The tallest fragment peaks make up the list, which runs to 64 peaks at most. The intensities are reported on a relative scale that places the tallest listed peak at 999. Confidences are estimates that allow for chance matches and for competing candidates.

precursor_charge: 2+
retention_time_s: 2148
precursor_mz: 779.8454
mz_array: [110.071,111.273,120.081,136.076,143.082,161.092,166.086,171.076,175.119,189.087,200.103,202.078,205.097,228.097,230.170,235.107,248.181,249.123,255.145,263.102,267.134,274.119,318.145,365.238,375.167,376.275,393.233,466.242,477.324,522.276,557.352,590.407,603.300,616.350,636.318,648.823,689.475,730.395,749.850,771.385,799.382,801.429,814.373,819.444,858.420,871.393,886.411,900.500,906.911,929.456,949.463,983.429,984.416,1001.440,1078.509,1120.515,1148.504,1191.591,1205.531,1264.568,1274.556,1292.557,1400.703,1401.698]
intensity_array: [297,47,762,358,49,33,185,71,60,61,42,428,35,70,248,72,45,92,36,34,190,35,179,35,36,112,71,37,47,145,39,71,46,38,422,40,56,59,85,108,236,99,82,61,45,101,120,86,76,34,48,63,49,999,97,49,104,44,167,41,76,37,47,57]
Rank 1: (+229.16)-YENYSDFGSTF
Conf.: 0.99
Alternative assignments: nothing close
PTMs: a TMT 6/10/11-plex tag on the N-terminus; Monoisotopic mass: 1557.6826 Da; Error: -4.1 ppm; Intensity explained: 64%; Bond coverage: 10 of 10; Precursor neutral mass: 1557.676 Da; Specificity: one end was not made by the enzyme; Residues the ladder does not order: none
Peak assignments: {"y1": 166.086, "y2": 267.134, "b1": 393.233, "b2": 522.276, "b3": 636.318, "b4": 799.382, "b5": 886.411, "b6": 1001.440, "b7": 1148.504, "b8": 1205.531, "b9": 1292.557, "y2-18": 249.123, "b6-18": 983.429, "b6-17": 984.416, "b9-18": 1274.556, "a1": 365.238, "a4": 771.385, "a5": 858.420, "a7": 1120.515, "a9": 1264.568, "internal-ST-28": 161.092, "internal-ST-18": 171.076, "internal-ST": 189.087, "internal-FG": 205.097, "internal-DF-28": 235.107, "internal-DF": 263.102, "F immonium": 120.081, "Y immonium": 136.076, "whole tag": 230.170}

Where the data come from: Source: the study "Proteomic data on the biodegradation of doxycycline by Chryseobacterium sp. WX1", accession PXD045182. Organism of origin: Chryseobacterium sp. P567. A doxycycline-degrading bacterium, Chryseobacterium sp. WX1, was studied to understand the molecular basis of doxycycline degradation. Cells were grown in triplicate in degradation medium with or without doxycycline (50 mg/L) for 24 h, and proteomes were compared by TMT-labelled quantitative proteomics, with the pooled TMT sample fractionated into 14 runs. Sample conditions: strain: WX1; material: cells; time: 24 h; medium: doxycycline degradation medium. Proteins were proteolysed with trypsin. The fragmentation method was HCD, and the measurements were made on Orbitrap Exploris 480.